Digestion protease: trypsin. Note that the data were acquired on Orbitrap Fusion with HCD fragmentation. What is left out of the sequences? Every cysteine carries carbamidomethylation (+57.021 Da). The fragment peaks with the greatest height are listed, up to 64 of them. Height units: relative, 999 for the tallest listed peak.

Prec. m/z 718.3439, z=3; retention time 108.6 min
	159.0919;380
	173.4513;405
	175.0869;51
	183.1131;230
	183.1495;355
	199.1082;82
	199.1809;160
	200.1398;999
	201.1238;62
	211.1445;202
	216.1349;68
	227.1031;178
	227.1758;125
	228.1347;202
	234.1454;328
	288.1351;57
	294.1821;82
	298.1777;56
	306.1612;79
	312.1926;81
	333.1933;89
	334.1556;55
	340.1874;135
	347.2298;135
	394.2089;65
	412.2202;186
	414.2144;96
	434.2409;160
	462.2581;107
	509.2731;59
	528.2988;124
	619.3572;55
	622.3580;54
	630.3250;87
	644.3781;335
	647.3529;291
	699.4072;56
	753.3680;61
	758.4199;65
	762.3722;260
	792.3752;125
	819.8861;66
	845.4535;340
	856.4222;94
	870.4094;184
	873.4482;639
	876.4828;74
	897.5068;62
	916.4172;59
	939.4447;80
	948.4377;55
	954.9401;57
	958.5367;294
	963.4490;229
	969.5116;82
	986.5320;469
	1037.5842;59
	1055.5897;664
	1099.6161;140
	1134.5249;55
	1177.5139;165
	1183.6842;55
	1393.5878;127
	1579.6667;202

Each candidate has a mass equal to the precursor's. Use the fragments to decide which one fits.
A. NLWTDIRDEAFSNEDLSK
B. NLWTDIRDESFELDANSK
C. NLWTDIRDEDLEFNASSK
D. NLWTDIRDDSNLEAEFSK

A, NLWTDIRDEAFSNEDLSK. Matched b and y ion counts: 11 for A, 7 for B, 7 for C and 8 for D.

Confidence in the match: near certain
Assigned peaks:
159.0919 imm W
200.1398 a2
216.1349 y2-H2O
228.1347 b2
234.1454 y2
347.2298 y3
414.2144 b3
462.2581 y4
753.3680 y13-H2O++
762.3722 y13++
792.3752 y7
819.8861 y14++
870.4094 y15++
939.4447 y8
954.9401 y16-NH3++
963.4490 y16++